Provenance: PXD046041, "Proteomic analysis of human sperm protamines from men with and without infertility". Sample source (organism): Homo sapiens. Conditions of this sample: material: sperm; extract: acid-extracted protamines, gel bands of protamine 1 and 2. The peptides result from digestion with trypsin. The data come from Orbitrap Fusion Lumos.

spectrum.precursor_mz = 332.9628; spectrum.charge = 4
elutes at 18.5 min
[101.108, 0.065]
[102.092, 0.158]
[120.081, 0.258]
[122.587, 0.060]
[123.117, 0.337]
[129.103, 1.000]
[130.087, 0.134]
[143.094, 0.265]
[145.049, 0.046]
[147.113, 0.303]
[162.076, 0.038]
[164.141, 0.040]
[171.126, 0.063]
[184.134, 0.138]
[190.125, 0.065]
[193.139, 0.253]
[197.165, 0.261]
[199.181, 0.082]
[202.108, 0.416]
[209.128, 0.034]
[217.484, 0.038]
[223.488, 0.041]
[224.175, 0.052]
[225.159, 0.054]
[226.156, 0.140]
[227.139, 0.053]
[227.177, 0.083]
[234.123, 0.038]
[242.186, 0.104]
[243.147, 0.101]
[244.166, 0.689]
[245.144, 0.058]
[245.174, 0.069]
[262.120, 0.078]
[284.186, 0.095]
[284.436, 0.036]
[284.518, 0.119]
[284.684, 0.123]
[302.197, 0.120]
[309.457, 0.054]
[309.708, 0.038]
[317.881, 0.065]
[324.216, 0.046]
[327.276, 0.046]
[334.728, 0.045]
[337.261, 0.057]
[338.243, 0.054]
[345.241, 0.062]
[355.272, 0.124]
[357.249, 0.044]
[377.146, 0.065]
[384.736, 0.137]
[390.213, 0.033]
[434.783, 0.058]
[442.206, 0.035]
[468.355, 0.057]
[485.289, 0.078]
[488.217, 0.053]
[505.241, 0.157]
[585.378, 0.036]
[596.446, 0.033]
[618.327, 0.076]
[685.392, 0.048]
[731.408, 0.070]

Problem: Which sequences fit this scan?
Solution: KIIIKNFDIPK (confidence 0.99)

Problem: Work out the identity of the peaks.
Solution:
- 101.108: a1
- 120.081: immonium F
- 122.587: y2++
- 129.103: y1-H2O
- 130.087: y1-NH3
- 147.113: y1
- 224.175: b2-H2O
- 225.159: b2-NH3
- 226.156: y2-H2O
- 227.139: y2-NH3
- 242.186: b2
- 244.166: y2
- 327.276: a3
- 337.261: b3-H2O
- 338.243: b3-NH3
- 355.272: b3
- 357.249: y3
- 377.146: int(NFD)
- 390.213: int(KNF)
- 468.355: b4
- 505.241: int(KNFD)
- 596.446: b5

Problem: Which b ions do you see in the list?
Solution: b2, b3, b4 and b5.

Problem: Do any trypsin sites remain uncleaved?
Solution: The missed-cleavage count is 2, with no cut after K1 and K5.

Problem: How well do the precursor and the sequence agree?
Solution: Calculated m/z 332.9630 implies an error of -0.5 ppm.

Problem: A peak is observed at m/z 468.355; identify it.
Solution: The signal at m/z 468.355 is annotated b4: the first 4 residues (KIII), charge 1+.